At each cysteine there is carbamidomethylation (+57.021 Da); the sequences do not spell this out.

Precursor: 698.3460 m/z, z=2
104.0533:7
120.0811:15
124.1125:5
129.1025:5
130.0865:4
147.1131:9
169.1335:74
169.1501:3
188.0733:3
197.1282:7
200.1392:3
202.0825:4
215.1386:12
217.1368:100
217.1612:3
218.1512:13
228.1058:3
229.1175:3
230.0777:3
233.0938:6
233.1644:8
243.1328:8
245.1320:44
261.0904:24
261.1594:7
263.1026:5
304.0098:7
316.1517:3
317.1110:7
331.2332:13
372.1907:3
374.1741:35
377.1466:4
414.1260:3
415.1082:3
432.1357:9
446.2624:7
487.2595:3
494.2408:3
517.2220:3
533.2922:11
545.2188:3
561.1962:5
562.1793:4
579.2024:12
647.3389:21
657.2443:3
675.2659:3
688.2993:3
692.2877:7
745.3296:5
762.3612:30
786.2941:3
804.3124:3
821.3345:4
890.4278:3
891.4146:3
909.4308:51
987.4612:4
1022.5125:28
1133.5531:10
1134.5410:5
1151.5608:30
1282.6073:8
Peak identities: y1+ +K 147.1131, y2+ +A 218.1512, y3+ +I 331.2332, y4+ +D 446.2624, y5+ +S 533.2922, y6+ +N 647.3389, y7+ +D 762.3612, y8+ +F 909.4308, y9+ +L 1022.5125, y10+ +E 1151.5608, y11+ +M 1282.6073, b2+ +IM 245.1320, b3+ +E 374.1741, b4+ +L 487.2595, y1-H2O+ 129.1025, y1-NH3+ 130.0865, y2-H2O+ 200.1392, y7-NH3+ 745.3296, y8-H2O+ 891.4146, y10-H2O+ 1133.5531, y10-NH3+ 1134.5410, a2+ 217.1368, internal-NS 202.0825, internal-EL-CO 215.1386, internal-DI 229.1175, internal-DN 230.0777, internal-ME-CO 233.0938, internal-LF-CO 233.1644, internal-EL 243.1328, internal-ME 261.0904, internal-LF 261.1594, internal-FD 263.1026, internal-SDI 316.1517, internal-DNS 317.1110, internal-FDN 377.1466, internal-DNSD 432.1357, immonium M 104.0533, immonium F 120.0811
Likeliest peptide: IMELFDNSDIAK (99%)
Chemical formula: C61H98N14O21S
Calculated mass: 1394.6752 Da
Precursor error: +1.6 ppm
Intensity explained: 76%
Cleavages seen: 11 of 11
Observed mass: 1394.677 Da
Stretches of unproven order: none

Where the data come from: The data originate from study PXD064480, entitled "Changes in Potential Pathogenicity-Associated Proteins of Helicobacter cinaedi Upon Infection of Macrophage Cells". Material from Helicobacter cinaedi CCUG 18818 = ATCC BAA-847 was analysed. Recorded for this sample: strain: ATCC BAA-847. Protease used: trypsin. Measurements were performed with Q Exactive HF as the instrument.